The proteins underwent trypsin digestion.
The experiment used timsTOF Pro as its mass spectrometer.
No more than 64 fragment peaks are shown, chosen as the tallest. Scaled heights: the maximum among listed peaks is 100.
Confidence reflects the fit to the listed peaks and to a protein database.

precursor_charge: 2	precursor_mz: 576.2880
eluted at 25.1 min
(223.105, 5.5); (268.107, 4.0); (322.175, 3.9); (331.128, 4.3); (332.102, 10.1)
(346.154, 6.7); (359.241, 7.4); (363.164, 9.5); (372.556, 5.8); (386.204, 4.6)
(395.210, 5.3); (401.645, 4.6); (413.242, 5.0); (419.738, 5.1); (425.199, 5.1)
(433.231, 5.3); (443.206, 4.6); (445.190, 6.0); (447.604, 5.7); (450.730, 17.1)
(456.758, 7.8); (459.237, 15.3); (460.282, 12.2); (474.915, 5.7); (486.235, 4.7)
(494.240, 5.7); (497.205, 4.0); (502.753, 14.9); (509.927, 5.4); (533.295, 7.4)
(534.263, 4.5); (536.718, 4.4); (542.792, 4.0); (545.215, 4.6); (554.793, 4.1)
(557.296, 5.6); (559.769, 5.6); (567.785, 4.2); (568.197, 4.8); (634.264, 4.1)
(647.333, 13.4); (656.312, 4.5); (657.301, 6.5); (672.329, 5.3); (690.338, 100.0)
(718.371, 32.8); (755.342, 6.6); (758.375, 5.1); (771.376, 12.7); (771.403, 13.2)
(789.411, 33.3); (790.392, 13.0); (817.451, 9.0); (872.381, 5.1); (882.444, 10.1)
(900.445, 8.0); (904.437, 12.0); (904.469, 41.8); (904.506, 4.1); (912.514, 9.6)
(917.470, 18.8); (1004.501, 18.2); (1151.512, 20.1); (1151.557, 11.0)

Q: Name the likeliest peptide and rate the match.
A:
1. FSQVDDTIAR | secure, 99%

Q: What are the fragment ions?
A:
y3+	359.241
b3+	363.164
y7-H2O++	386.204
y7++	395.210
DDTI internal	445.190
y8-NH3++	450.730
y8++	459.237
y4+	460.282
y9-NH3++	494.240
y9++	502.753
y5-H2O+	557.296
y6-H2O+	672.329
y6+	690.338
y7-H2O+	771.403
y7+	789.411
y8-NH3+	900.445
y8+	917.470
y9+	1004.501

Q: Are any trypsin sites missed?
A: None.

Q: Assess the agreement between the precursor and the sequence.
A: The theoretical value, m/z 576.2882, yields a relative error of -0.4 ppm.

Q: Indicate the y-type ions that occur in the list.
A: y3, y4, y6, y7, y8 and y9.

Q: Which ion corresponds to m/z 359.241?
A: The ion observed at m/z 359.241 is y3+. It represents the last 3 residues (IAR), charge 1+.